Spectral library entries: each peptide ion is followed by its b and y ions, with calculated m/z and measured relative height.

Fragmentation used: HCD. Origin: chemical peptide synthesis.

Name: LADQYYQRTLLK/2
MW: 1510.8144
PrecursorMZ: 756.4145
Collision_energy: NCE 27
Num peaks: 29
147.1128 410 y1
185.1284 190 b2
260.1969 490 y2
300.1554 120 b3
373.2809 80 y3
428.2140 160 b4
474.3286 70 y4
519.7538 60 b8(2+)
542.8111 30 y8(2+)
570.2776 350 b9(2+)
591.2773 140 b5
606.8404 999 y9(2+)
626.8196 150 b10(2+)
630.4297 190 y5
664.3539 629 y10(2+)
683.3617 70 b11(2+)
699.8724 380 y11(2+)
754.3406 50 b6
758.4883 250 y6
882.3992 20 b7
921.5516 430 y7
1038.5004 80 b8
1084.6150 280 y8
1139.5480 110 b9
1212.6736 70 y9
1252.6321 450 b10
1327.7004 120 y10
1365.7162 380 b11
1398.7375 20 y11

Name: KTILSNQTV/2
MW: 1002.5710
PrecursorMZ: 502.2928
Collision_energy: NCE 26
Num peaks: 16
118.0863 569 y1
219.1339 869 y2
230.1499 90 b2
329.2001 130 b6(2+)
343.2340 280 b3
347.1925 100 y3
393.2294 360 b7(2+)
443.7533 500 b8(2+)
456.3181 839 b4
461.2354 70 y4
543.3501 300 b5
548.2675 140 y5
657.3930 270 b6
661.3515 80 y6
785.4516 999 b7
886.4993 689 b8

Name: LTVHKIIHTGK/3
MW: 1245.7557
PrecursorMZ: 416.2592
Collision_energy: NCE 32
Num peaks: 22
147.1128 230 y1
204.1343 230 y2
215.1390 180 b2
221.6241 70 y4(2+)
278.1661 20 y5(2+)
305.1819 450 y3
346.7263 10 b6(2+)
398.7556 70 y7(2+)
442.2408 350 y4
451.2664 30 b4
467.2851 999 y8(2+)
471.7978 20 b8(2+)
516.8193 180 y9(2+)
522.3217 20 b9(2+)
550.8324 20 b10(2+)
555.3250 210 y5
567.3431 280 y10(2+)
579.3613 130 b5
668.4090 360 y6
692.4454 70 b6
796.5040 390 y7
933.5629 80 y8

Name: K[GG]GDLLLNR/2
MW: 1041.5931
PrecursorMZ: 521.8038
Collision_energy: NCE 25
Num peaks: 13
175.1190 200 y1
289.1619 609 y2
300.1666 290 b2
402.2459 999 y3
415.1936 360 b3
515.3300 839 y4
528.2776 440 b4
628.4141 549 y5
641.3617 559 b5
743.4410 679 y6
754.4457 340 b6
800.4625 759 y7
868.4887 100 b7

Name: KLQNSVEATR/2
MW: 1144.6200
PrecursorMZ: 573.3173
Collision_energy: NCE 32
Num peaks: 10
175.1190 408 y1
242.1863 141 b2
347.2037 197 y3
370.2449 169 b3
476.2463 267 y4
575.3148 281 y5
662.3468 338 y6
776.3897 619 y7
904.4483 999 y8
1017.5323 605 y9

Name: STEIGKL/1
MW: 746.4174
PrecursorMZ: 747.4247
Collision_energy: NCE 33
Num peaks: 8
189.0870 173 b2
260.1969 480 y2
317.2183 839 y3
318.1296 999 b3
430.3024 440 y4
431.2137 173 b4
488.2351 120 b5
559.3450 93 y5

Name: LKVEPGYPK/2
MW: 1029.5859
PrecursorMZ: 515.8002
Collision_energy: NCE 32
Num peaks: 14
147.1128 40 y1
242.1863 330 b2
244.1656 629 y2
341.2547 130 b3
407.2289 50 y3
459.2582 480 y8(2+)
464.2504 40 y4
470.2973 50 b4
561.3031 999 y5
624.3715 10 b6
690.3457 250 y6
787.4349 90 b7
789.4141 919 y7
917.5091 60 y8

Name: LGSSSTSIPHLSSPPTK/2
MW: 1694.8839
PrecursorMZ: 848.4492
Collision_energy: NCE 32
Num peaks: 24
147.1128 80 y1
171.1128 50 b2
248.1605 20 y2
258.1448 80 b3
345.2133 60 y3
433.7402 20 y8(2+)
442.2660 549 y4
482.2665 70 y9(2+)
529.2980 110 y5
616.3301 130 y6
620.2886 20 b7
719.8804 20 y14(2+)
729.4141 100 y7
791.9072 30 y16(2+)
866.4730 60 y8
963.5258 999 y9
967.4843 40 b10
1076.6099 70 y10
1163.6418 110 y11
1167.6005 40 b12
1254.6324 20 b13
1264.6896 70 y12
1351.7216 50 y13
1438.7537 30 y14

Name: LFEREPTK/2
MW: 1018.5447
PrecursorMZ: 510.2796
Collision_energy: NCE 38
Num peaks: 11
147.1128 999 y1
248.1605 110 y2
261.1598 120 b2
345.2133 280 y3
453.7376 150 y7(2+)
546.3035 220 b4
630.3569 150 y5
675.3461 360 b5
759.3995 589 y6
772.3988 50 b6
906.4680 789 y7

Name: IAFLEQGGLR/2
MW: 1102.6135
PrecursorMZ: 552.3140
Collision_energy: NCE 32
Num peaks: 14
175.1190 100 y1
185.1284 749 b2
330.1772 20 y6(2+)
332.1969 430 b3
345.2245 50 y3
386.7192 50 y7(2+)
402.2459 320 y4
445.2809 20 b4
460.2534 100 y8(2+)
530.3045 490 y5
659.3471 999 y6
772.4312 619 y7
919.4996 709 y8
990.5367 350 y9

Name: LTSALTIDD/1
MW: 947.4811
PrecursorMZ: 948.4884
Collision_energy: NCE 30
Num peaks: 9
215.1390 565 b2
249.0717 145 y2
302.1711 92 b3
362.1558 145 y3
373.2082 999 b4
463.2035 105 y4
486.2922 381 b5
576.2875 79 y5
587.3399 342 b6

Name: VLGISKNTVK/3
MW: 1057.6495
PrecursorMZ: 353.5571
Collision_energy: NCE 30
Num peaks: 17
147.1128 500 y1
213.1598 150 b2
246.1812 110 y2
270.1812 30 b3
295.1870 20 y5(2+)
338.7030 250 y6(2+)
347.2289 80 y3
395.2451 150 y7(2+)
407.2451 20 b8(2+)
423.7558 649 y8(2+)
461.2718 280 y4
480.2979 250 y9(2+)
589.3668 170 y5
676.3988 999 y6
789.4828 80 y7
813.4828 30 b8
846.5043 190 y8

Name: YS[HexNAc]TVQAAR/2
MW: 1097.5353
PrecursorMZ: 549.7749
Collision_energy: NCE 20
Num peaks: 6
246.1561 110 y2
317.1932 150 y3
323.1876 110 y6(2+)
445.2518 599 y4
544.3202 300 y5
645.3679 999 y6

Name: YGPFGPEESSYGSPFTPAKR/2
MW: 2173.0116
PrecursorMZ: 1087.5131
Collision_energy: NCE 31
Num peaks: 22
175.1190 400 y1
303.2139 50 y2
318.1448 80 b3
465.2133 50 b4
471.3038 679 y4
522.2347 150 b5
572.3515 190 y5
748.3301 60 b7
816.4727 739 y7
826.8994 480 y15(2+)
855.4101 559 y16(2+)
877.3727 80 b8
903.5047 190 y8
960.5261 619 y9
977.4707 999 y18(2+)
1005.9814 330 y19(2+)
1123.5895 110 y10
1210.6215 280 y11
1297.6536 370 y12
1426.6962 200 y13
1652.7915 150 y15
1709.8130 70 y16